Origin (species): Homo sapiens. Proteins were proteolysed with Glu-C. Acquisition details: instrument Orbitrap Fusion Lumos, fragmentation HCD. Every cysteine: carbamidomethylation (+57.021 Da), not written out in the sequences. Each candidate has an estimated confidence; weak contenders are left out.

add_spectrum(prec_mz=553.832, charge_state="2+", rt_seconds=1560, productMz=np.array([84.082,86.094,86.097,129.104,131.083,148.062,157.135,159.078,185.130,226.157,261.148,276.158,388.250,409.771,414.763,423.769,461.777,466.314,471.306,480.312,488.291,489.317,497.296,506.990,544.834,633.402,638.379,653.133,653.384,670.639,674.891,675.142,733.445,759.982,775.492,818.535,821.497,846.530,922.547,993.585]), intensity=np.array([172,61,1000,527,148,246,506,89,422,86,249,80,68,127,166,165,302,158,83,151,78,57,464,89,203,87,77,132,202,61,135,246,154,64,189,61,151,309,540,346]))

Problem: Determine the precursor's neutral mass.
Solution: Using (m/z − 1.00728) × 2, the mass is 1105.649 Da.

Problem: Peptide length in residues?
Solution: It has 9 residues.

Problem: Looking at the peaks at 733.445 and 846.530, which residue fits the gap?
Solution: The residue matching the gap of 113.085 is leucine or isoleucine (L/I), residue mass 113.084.

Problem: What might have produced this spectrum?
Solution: IATYRKLLE
Conf.: 99%

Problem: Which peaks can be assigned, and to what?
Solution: 84.082 is immonium K-NH3, 86.097 is immonium L/I, 148.062 is y1, 157.135 is a2, 185.130 is b2, 261.148 is y2, 414.763 is b7-H2O^2, 423.769 is b7^2, 461.777 is y7^2, 471.306 is b8-H2O^2, 480.312 is b8^2, 488.291 is y8-H2O^2, 497.296 is y8^2, 544.834 is prec-H2O^2, 733.445 is b6, 818.535 is a7, 821.497 is y6, 846.530 is b7, 922.547 is y7, 993.585 is y8